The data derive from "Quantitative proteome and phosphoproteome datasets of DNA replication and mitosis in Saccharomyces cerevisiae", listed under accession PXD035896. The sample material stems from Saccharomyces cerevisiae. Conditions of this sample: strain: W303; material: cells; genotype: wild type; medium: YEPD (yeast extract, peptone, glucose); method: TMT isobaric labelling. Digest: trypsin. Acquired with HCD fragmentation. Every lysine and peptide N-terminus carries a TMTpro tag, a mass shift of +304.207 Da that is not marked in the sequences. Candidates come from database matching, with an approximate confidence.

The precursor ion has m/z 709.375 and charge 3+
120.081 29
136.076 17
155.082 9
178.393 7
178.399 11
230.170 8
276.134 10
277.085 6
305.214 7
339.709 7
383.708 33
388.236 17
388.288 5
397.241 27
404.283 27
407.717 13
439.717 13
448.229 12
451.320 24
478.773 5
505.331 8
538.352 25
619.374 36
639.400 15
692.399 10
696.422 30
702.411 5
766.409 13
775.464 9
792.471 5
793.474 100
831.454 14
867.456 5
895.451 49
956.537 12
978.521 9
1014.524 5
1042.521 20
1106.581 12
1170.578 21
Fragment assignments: 451.320: y1 +K, 538.352: y2 +S, 639.400: y3 +T, 696.422: y4 +G, 793.474: y5 +P, 397.241: y5^2+, 956.537: y6 +Y, 478.773: y6^2+, 404.283: b1 +V, 505.331: b2 +T, 619.374: b3 +N, 766.409: b4 +M(ox), 895.451: b5 +E, 1042.521: b6 +F, 1170.578: b7 +Q, 339.709: y4-H2O^2+, 775.464: y5-H2O, 388.236: y5-H2O^2+, 702.411: b4-CH4SO, 831.454: b5-CH4SO, 978.521: b6-CH4SO, 1106.581: b7-CH4SO, 867.456: a5, 1014.524: a6, 155.082: internal PG, 276.134: internal FQ, 277.085: internal M(ox)E, 120.081: immonium F, 136.076: immonium Y, 305.214: cleaved tag
Suggested sequence: VTNM(ox)EFQYPGTSK
Conf.: 99%
Monoisotopic mass: 2125.1011 Da; Source protein: Elongation factor 3A (YEF3, P16521); Stretches of unproven order: none